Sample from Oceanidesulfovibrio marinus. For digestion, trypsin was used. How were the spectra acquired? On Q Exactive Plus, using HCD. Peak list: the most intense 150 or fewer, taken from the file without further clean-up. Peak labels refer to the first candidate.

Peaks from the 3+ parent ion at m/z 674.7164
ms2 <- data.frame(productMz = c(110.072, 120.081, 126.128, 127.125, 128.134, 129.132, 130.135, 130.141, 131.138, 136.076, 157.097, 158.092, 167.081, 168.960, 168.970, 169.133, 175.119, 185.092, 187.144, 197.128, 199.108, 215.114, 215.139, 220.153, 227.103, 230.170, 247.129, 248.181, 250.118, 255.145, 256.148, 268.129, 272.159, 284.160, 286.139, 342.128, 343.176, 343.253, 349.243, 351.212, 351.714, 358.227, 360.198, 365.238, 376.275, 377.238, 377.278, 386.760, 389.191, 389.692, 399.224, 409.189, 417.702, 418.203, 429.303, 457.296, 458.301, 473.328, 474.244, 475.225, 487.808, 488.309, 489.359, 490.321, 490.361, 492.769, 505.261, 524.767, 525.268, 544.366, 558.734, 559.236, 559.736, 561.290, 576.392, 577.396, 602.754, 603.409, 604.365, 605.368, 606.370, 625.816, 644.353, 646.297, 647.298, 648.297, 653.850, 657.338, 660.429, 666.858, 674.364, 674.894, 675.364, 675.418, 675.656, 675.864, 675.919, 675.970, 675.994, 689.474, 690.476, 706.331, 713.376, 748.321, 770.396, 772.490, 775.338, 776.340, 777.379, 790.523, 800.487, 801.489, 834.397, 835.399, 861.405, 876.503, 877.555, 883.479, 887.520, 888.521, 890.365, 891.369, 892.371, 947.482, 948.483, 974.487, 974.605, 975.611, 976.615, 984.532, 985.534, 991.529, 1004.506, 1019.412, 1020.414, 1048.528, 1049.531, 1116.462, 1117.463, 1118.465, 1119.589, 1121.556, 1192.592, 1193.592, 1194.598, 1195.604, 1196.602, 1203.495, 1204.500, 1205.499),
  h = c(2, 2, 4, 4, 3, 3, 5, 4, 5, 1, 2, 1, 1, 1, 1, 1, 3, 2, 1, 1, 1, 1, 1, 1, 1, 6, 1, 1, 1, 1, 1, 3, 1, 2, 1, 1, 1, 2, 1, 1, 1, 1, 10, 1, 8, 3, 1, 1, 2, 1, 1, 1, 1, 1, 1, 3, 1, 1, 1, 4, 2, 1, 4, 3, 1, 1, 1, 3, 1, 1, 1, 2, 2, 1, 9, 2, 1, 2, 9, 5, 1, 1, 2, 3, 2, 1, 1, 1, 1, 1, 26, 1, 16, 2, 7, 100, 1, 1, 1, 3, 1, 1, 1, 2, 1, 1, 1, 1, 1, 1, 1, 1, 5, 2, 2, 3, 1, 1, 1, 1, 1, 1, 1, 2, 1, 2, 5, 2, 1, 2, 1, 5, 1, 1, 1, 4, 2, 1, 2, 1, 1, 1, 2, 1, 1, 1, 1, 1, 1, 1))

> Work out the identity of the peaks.
126.128 = tag reporter | 127.125 = tag reporter | 128.134 = tag reporter | 129.132 = tag reporter | 130.135 = tag reporter | 130.141 = tag reporter | 131.138 = tag reporter | 230.170 = intact tag | 268.129 = internal TPS-H2O | 272.159 = internal GLT | 286.139 = internal TPS | 376.275 = y1 | 377.278 = y1+i | 386.760 = y5-H2O(2+) | 399.224 = internal LTPS | 487.808 = y7(2+) | 488.309 = y7(2+)+i | 489.359 = y2 | 490.361 = y2+i | 505.261 = b2 | 576.392 = y3 | 577.396 = y3+i | 689.474 = y4 | 690.476 = y4+i | 706.331 = b4 | 713.376 = b5-CH4SO | 770.396 = b6-CH4SO | 777.379 = b5 | 790.523 = y5 | 834.397 = b6 | 835.399 = b6+i | 877.555 = y6 | 883.479 = b7-CH4SO | 947.482 = b7 | 948.483 = b7+i | 974.605 = y7 | 975.611 = y7+i | 976.615 = y7+2i | 984.532 = b8-CH4SO | 985.534 = b8-CH4SO+i | 1048.528 = b8 | 1049.531 = b8+i

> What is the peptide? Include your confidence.
* [TMT6plex]-M[Oxidation]QSNAGLTPSTLSLK[TMT6plex] - almost certain, 99%

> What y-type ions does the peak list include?
y1, y2, y3, y4, y5, y6 and y7.

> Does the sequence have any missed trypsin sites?
No site was missed.

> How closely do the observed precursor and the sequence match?
The m/z should be 674.7150 in theory, so the error is +2.0 ppm.

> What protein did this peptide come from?
glutamate synthase (NADPH) (DQK91_01380, A0A6P1ZLD3), residues 1 to 15.